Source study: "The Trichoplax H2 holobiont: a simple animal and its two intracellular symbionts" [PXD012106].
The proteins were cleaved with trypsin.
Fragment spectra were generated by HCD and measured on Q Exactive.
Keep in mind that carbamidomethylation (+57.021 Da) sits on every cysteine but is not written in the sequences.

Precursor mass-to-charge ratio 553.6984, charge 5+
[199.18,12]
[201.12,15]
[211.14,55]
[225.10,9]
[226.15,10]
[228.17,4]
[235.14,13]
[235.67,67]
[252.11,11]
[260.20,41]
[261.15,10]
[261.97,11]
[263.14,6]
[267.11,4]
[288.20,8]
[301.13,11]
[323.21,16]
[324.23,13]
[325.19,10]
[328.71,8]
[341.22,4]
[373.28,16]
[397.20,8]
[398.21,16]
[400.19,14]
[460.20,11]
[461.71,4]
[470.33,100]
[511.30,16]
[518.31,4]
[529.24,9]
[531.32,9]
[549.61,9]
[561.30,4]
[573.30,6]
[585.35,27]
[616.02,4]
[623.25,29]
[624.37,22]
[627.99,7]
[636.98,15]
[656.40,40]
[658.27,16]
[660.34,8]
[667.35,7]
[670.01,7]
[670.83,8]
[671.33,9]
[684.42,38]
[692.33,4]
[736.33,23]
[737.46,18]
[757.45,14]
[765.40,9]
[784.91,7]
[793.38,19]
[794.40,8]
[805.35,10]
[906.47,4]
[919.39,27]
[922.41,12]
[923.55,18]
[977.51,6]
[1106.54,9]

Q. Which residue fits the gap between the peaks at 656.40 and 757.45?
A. Measured gap 101.05 versus residue mass 101.05: a match to threonine (T).

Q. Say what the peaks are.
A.
260.20 → y2 +IK
373.28 → y3 +L
470.33 → y4 +P
235.67 → y4++
656.40 → y6 +GE
757.45 → y7 +T
616.02 → y17+++
263.14 → b2 +VY
400.19 → b3 +H
529.24 → b4 +E
658.27 → b5 +E
805.35 → b6 +F
919.39 → b7 +N
460.20 → b7++
670.83 → b11++
636.98 → b16+++
670.01 → b17+++ +V
235.14 → a2
201.12 → internal-VT
211.14 → internal-PL
226.15 → internal-PK
228.17 → internal-KV
267.11 → internal-HE
301.13 → internal-YH
323.21 → internal-PPK
671.33 → b11++ 13C

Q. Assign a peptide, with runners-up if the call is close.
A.
1. VYHEEFNPPKVPLKDDVTGEPLIK, firm